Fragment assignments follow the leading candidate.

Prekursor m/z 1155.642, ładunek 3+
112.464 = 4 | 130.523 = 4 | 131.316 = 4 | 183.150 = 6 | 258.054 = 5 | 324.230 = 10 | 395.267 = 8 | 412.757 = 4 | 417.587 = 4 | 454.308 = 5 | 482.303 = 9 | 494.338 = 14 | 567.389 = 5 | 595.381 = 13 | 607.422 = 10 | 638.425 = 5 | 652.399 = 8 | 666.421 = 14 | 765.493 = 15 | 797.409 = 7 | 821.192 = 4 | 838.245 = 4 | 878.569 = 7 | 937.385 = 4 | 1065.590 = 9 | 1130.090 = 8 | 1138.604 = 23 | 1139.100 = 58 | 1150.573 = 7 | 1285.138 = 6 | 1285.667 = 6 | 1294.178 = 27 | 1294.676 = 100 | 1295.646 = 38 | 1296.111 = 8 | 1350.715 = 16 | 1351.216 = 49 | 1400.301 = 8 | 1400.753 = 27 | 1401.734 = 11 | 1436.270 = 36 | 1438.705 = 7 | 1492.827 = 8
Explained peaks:
y7	797.409
y13	1438.705
y21++	1138.604
y24++ +PVD	1294.178
y25++ +L	1350.715
b5	482.303
b6 +L	595.381
b7 +A	666.421
b8 +V	765.493
b9 +L	878.569
y21-NH3++	1130.090
y24-H2O++	1285.138
y24-NH3++	1285.667
a5	454.308
a6	567.389
a7	638.425
internal LPL	324.230
internal PLLA	395.267
internal PLLAV	494.338
internal PLLAVL	607.422
y21++ iso1	1139.100
y25++ iso1	1351.216
Candidate: TGLPLLAVLPVDPELAKLADAGRIEDYEGTSLK [high, 90%]
Modifications: none
Molecular formula: C156H258N38O50
Bond coverage: 8 of 32
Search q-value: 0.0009
Order not fixed by the main ion series: T1-L5, P10-D12, P13-D20, A21-D26, Y27-K33

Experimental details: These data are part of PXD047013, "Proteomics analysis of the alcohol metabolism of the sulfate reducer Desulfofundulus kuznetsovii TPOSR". Sample species: Desulfofundulus sp. TPOSR. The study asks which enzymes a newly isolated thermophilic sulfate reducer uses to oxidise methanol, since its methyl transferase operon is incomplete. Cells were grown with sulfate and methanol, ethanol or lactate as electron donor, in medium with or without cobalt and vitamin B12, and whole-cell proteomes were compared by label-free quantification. Conditions of this sample: strain: TPOSR (DSM 110707); genome: GCF_011393055.1; material: cells; treatment: lactate (20 mM) as electron donor; time: mid-exponential phase. Digestion was done with trypsin. Fragmentation: HCD; instrument: Orbitrap Exploris 480.